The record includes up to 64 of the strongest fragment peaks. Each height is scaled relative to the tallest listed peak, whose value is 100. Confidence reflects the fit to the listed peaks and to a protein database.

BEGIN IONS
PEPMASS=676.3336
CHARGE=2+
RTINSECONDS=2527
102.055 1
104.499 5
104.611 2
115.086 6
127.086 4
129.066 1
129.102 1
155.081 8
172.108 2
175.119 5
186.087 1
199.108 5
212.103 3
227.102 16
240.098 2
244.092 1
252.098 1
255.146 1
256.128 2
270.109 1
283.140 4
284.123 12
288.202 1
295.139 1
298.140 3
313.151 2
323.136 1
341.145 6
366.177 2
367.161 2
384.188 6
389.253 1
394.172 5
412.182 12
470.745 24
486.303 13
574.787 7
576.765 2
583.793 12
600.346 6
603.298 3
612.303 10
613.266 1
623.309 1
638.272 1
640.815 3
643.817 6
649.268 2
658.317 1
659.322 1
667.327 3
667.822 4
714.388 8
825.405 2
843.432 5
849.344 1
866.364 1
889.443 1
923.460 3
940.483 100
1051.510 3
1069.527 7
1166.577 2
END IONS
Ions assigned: 175.119 y1 +R, 288.202 y2 +L, 389.253 y3 +T, 486.303 y4 +P, 600.346 y5 +N, 714.388 y6 +N, 843.432 y7 +E, 940.483 y8 +P, 470.745 y8 2+, 1069.527 y9 +E, 1166.577 y10 +P, 583.793 y10 2+, 612.303 y11 2+ +G, 640.815 y12 2+ +G, 129.066 b2 +AG, 186.087 b3 +G, 283.140 b4 +P, 412.182 b5 +E, 638.272 b7 +PE, 866.364 b9 +NN, 923.460 y8-NH3, 1051.510 y9-H2O, 574.787 y10-H2O 2+, 603.298 y11-H2O 2+, 394.172 b5-H2O, 849.344 b9-NH3, 255.146 a4, 384.188 a5, 667.327 precursor-H2O 2+, 667.822 precursor-NH3 2+, 127.086 int GP-CO, 155.081 int GP, 199.108 int PT, 212.103 int NP, 227.102 int PE, 244.092 int EN, 284.123 int GPE, 295.139 int NPT-H2O, 313.151 int NPT, 323.136 int PEN-H2O, 341.145 int PEN, 102.055 imm(E)
Best match: AGGPEPENNPTLR
Reliability: confident, 99%
Modified residues: none
Molecular formula: C56H90N18O21
Calculated monoisotopic mass: 1350.6528 Da
Mass error: -0.1 ppm
Cleavages seen: 12 of 12
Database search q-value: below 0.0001
Observed mass: 1350.653 Da

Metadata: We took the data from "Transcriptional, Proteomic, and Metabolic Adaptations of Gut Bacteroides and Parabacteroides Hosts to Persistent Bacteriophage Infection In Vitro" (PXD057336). Enzyme: trypsin. Tandem mass spectra were obtained on Orbitrap Exploris 480 by means of HCD fragmentation.